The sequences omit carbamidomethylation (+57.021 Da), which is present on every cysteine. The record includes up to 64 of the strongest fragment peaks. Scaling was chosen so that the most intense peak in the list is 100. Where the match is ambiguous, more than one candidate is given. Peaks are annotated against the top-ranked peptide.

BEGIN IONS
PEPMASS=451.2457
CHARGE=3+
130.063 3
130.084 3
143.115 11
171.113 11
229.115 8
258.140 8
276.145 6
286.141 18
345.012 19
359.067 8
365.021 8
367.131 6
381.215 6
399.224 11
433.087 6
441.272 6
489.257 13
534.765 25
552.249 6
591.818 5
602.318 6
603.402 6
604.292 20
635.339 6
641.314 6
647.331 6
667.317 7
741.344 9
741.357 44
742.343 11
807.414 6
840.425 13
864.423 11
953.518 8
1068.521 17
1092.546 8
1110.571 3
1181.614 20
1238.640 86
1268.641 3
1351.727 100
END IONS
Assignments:
  604.292 y5
  741.357 y6 +H
  840.425 y7 +V
  953.518 y8 +L
  1068.521 y9 +D
  534.765 y9(2+)
  1181.614 y10 +I
  1238.640 y11 +G
  171.113 b2 +IG
  399.224 b4 +ID
  489.257 b9(2+)
  130.084 y1-NH3
  258.140 y2-H2O
  381.215 b4-H2O
  143.115 a2
  1351.727 parent
  286.141 internal GID
  441.272 internal IDLV
Suggested sequence: IGIDLVHDNVEK, high
PTMs: none; Elemental formula: C59H98N16O20; Precursor mass error: +0.7 ppm; Bonds covered: 8 of 11

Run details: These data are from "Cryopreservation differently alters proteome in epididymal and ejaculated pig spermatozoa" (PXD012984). Taxonomy: Sus scrofa domesticus. The study compares the proteome of fresh and frozen-thawed boar spermatozoa taken from the cauda epididymis and from the ejaculate of the same boars, which differ in how well they survive freezing. Four sperm sources (fresh and frozen-thawed, epididymal and ejaculated) were quantified by SWATH with three technical replicates each. Experimental condition: material: spermatozoa. The enzyme used for digestion was trypsin. MS/MS acquired on TripleTOF 5600.